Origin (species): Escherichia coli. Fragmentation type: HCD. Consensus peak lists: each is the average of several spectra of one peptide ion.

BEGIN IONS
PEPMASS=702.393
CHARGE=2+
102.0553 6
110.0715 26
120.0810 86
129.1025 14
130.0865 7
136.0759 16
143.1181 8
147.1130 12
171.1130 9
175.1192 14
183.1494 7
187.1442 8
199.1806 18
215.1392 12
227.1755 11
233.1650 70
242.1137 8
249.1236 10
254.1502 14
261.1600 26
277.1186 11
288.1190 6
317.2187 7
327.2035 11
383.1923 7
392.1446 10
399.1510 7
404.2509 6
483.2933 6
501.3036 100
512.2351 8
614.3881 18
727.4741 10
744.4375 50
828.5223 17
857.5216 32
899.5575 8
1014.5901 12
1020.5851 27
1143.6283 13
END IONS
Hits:
1. LFEDATLIPSGLK (prob. 99%)
Calculated monoisotopic mass: 1402.7708 Da
Explained intensity: 71%
Protein's organism: Escherichia coli
Residues whose order the peaks leave open: L1-F2, G11-L12
Peak assignments: 102.0553 -> imm E | 120.0810 -> imm F | 129.1025 -> y1-H2O+ | 130.0865 -> y1-NH3+ | 143.1181 -> int GL-CO | 147.1130 -> y1+ | 171.1130 -> int GL | 187.1442 -> int TL-CO | 199.1806 -> int LI-CO | 215.1392 -> int TL | 227.1755 -> int LI | 233.1650 -> a2+ | 242.1137 -> int PSG | 249.1236 -> int FE-CO | 261.1600 -> b2+ | 277.1186 -> int FE | 288.1190 -> int DAT | 317.2187 -> y3+ | 392.1446 -> int FED | 404.2509 -> y4+ | 483.2933 -> y5-H2O+ | 501.3036 -> y5+ | 614.3881 -> y6+ | 727.4741 -> y7+ | 828.5223 -> y8+ | 899.5575 -> y9+ | 1014.5901 -> y10+ | 1143.6283 -> y11+